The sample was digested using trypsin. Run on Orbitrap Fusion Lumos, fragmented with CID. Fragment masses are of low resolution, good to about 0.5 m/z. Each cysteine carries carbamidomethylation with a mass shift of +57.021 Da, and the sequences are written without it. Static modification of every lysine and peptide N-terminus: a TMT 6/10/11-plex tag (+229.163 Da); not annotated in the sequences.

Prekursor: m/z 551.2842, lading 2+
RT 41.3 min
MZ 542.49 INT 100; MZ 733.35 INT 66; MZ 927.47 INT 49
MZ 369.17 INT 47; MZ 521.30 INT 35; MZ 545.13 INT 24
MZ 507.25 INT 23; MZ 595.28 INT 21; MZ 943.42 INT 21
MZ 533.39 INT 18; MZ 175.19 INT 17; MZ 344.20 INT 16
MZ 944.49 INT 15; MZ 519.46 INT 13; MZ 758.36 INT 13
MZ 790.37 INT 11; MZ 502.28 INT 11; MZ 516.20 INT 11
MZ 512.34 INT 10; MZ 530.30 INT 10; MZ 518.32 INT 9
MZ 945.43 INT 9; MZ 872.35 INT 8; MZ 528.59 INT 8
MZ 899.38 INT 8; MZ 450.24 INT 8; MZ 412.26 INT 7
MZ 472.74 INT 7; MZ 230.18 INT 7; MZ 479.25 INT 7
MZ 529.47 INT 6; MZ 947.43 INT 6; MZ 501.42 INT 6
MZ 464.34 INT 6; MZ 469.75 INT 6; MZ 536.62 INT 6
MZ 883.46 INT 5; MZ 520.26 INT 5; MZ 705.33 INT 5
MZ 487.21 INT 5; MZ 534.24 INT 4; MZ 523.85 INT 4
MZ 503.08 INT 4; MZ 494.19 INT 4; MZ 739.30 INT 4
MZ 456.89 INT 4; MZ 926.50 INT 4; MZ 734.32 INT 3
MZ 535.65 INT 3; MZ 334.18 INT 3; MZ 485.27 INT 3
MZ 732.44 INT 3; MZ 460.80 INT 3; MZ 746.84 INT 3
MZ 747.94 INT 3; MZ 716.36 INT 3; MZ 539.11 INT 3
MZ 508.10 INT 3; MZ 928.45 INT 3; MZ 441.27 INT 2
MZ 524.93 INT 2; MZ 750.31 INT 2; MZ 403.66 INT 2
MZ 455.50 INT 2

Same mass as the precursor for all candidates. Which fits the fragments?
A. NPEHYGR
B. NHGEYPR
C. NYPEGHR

Answer: C

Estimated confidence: near certain, 98%
Peak assignments: prec-H2O(2+) = 542.49, b4 = 733.35, b6 = 927.47, y3 = 369.17, b2 = 507.25, y5 = 595.28, y1 = 175.19, b1 = 344.20, y6 = 758.36, b5 = 790.37, a2 = 479.25, a4 = 705.33, b4 isotope = 734.32, b4-NH3 = 716.36, b2 isotope = 508.10, b6 isotope = 928.45